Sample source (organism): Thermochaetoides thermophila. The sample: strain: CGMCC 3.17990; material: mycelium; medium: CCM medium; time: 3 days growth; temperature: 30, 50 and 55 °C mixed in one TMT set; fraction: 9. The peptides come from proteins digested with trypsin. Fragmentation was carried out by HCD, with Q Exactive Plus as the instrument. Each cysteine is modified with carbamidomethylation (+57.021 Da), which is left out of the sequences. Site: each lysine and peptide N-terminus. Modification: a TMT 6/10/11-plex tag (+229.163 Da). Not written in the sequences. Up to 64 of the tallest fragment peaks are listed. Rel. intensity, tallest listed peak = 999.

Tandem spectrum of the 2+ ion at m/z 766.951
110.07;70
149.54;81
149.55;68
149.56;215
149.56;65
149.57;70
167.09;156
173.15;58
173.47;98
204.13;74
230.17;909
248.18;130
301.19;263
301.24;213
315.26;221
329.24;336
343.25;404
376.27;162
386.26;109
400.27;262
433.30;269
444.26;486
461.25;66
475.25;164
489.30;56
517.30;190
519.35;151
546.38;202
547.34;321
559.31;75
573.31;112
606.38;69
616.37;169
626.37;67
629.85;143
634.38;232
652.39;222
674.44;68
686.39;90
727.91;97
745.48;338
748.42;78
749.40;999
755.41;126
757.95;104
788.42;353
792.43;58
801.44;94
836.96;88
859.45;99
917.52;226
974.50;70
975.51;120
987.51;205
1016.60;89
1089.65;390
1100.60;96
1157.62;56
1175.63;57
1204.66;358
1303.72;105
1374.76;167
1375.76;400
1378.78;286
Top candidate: VGMVGDAQIGK, probable
Mods: only the fixed ones; Calculated monoisotopic mass: 1531.8798 Da; Matched intensity: 38%; Backbone bonds with an ion: 9 of 10; Neutral mass: 1531.887 Da
Peak labels:
* 376.27 = y1
* 433.30 = y2
* 546.38 = y3
* 674.44 = y4
* 745.48 = y5
* 917.52 = y7
* 1016.60 = y8
* 1204.66 = y10
* 329.24 = b1
* 386.26 = b2
* 517.30 = b3
* 616.37 = b4
* 788.42 = b6
* 859.45 = b7
* 987.51 = b8
* 1100.60 = b9
* 1157.62 = b10
* 301.24 = a1
* 489.30 = a3
* 757.95 = precursor-18^2
* 230.17 = whole tag